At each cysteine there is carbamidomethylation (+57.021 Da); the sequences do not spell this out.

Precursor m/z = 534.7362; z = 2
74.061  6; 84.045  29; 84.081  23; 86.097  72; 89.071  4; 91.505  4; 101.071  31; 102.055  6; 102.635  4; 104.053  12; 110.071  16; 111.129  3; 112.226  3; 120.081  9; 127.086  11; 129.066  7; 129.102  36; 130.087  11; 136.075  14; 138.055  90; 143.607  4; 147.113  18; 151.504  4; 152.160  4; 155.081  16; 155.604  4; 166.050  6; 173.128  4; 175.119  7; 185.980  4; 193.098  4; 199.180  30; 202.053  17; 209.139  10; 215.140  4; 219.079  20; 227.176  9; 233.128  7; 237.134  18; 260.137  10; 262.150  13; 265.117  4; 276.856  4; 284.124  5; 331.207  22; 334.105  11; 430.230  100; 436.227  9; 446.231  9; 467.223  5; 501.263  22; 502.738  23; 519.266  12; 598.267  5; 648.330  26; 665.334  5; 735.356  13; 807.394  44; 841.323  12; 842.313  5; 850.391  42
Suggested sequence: AM[+15.9949]DSFAPGEK (confidence 0.99)
Modified residues: oxidation on M2
Calculated monoisotopic mass: 1067.4594 Da
Matched intensity: 43%
Bond coverage: 6 of 9
Source protein: Acetyl-coenzyme A carboxylase carboxyl transferase subunit beta, chloroplastic (accD, P56765)
Taxon: Arabidopsis thaliana
Ions assigned:
84.05  imm E-H2O
84.08  imm K-NH3
102.06  imm E
104.05  imm M
120.08  imm F
129.10  y1-H2O+
130.09  y1-NH3+
147.11  y1+
155.08  b2-CH4SO+
219.08  b2+
284.12  int PGE
334.11  b3+
430.23  y4+
501.26  y5+
502.74  precursor-CH4SO++
648.33  y6+
735.36  y7+
850.39  y8+

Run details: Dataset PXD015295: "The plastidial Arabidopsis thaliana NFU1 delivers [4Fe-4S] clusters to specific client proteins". In terms of species, the sample is from Arabidopsis thaliana. Sample details: material: seedlings; time: 14 days; extract: anti-GFP co-immunoprecipitate. Digestion protease: trypsin. Note that the instrument was Q Exactive. Peaks come from MaxQuant's processed lists, in which most multiply charged fragments are given as 1+.